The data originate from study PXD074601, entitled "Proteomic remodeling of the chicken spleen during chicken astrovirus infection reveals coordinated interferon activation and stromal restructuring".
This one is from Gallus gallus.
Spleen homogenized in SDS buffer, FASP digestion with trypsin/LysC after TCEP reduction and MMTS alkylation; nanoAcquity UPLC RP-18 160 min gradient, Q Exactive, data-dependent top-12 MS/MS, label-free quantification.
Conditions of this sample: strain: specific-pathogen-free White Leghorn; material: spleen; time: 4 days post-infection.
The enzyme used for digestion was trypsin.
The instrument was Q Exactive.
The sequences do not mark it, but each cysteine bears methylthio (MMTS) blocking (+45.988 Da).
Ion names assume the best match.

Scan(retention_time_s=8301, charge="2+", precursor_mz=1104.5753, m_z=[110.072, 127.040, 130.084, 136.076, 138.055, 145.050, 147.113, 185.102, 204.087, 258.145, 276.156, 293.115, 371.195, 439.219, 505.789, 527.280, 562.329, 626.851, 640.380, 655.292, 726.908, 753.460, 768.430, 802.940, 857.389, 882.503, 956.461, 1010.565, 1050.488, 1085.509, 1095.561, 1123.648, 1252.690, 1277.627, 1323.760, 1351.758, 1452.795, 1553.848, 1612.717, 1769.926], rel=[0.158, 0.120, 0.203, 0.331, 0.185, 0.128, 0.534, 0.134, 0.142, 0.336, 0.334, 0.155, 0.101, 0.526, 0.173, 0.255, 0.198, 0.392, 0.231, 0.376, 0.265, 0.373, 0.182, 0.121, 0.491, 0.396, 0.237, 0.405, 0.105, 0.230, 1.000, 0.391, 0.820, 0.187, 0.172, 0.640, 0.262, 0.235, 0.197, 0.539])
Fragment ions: 147.113: y1 +K | 276.156: y2 +E | 439.219: y3 +Y | 655.292: y5 +SE | 857.389: y7 +TT | 956.461: y8 +V | 1085.509: y9 +E | 640.380: b5 | 753.460: b6 +I | 882.503: b7 +E | 1010.565: b8 +Q | 1123.648: b9 +L | 562.329: b9 2+ | 1252.690: b10 +E | 626.851: b10 2+ | 1351.758: b11 +V | 1452.795: b12 +T | 726.908: b12 2+ | 1553.848: b13 +T | 1769.926: b15 +SE | 130.084: y1-NH3 | 258.145: y2-H2O | 768.430: b13-H2O 2+ | 1323.760: a11 | 1095.561: p-H2O 2+ | 293.115: internal EY | 371.195: internal IQE | 136.076: immonium Y
Suggested sequence: RIQEIIEQLEVTTSEYEK [0.99]
Chemical formula: C96H158N24O35
Precursor mass error: +1.8 ppm
Share of listed intensity explained: 84%
Bonds covered: 12 of 17
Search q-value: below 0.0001
From protein: 60 kDa heat shock protein, mitochondrial (HSPD1, Q5ZL72)
Position in protein: 370-387
Organism: Gallus gallus
Neutral mass: 2207.136 Da
Order taken from the database: R1-I5, S14-E15